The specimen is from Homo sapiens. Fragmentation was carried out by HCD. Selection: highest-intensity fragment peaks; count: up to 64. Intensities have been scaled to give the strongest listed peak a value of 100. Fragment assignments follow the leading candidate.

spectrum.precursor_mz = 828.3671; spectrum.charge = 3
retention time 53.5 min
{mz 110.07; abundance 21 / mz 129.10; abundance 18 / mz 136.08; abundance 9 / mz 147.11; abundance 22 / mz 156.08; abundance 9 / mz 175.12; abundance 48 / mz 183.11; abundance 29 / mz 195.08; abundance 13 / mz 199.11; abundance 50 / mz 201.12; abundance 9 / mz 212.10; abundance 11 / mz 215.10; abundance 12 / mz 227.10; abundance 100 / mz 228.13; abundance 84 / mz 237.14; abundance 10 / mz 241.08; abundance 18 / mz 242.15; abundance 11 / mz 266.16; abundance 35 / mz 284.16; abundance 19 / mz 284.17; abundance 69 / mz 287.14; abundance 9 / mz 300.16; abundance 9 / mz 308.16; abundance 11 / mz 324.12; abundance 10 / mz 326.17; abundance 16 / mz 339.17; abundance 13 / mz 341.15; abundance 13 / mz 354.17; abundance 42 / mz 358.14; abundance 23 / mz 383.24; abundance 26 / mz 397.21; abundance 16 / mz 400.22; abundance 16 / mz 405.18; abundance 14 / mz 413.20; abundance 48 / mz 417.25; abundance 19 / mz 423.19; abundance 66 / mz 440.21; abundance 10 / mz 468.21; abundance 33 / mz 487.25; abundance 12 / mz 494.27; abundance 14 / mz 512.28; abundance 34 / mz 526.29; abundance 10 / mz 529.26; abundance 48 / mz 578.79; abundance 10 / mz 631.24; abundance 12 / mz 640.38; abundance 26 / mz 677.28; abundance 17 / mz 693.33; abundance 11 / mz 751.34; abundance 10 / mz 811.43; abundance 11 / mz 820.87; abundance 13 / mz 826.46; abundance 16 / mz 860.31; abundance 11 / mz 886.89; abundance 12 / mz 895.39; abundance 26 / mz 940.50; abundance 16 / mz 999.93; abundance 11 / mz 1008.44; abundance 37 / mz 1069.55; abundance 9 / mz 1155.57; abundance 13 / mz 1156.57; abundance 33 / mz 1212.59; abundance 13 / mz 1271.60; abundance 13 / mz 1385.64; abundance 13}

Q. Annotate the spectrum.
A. {"110.07": "imm H", "129.10": "y1-H2O", "147.11": "y1", "241.08": "b2", "266.16": "y2-H2O", "284.17": "y2", "326.17": "a3", "341.15": "internal NPE", "354.17": "b3", "358.14": "internal PEM", "383.24": "y3", "440.21": "a4", "468.21": "b4", "494.27": "y4-H2O", "512.28": "y4", "578.79": "y9 2+", "631.24": "internal PEMGTD", "640.38": "y5", "677.28": "b6-NH3", "693.33": "y11 2+", "820.87": "y14-H2O 2+", "826.46": "y6", "886.89": "y15-NH3 2+", "895.39": "y15 2+", "940.50": "y7", "999.93": "y17-NH3 2+", "1008.44": "y17 2+", "1069.55": "y8", "1156.57": "y9", "1271.60": "y10", "1385.64": "y11"}

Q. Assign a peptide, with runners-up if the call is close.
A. [-17.0265]-QELNPEMGTDNDSENWKEVHK
Match confidence: confident

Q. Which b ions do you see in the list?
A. b2, b3 and b4.

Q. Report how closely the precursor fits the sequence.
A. A theoretical m/z of 828.3642 puts the error at +3.5 ppm.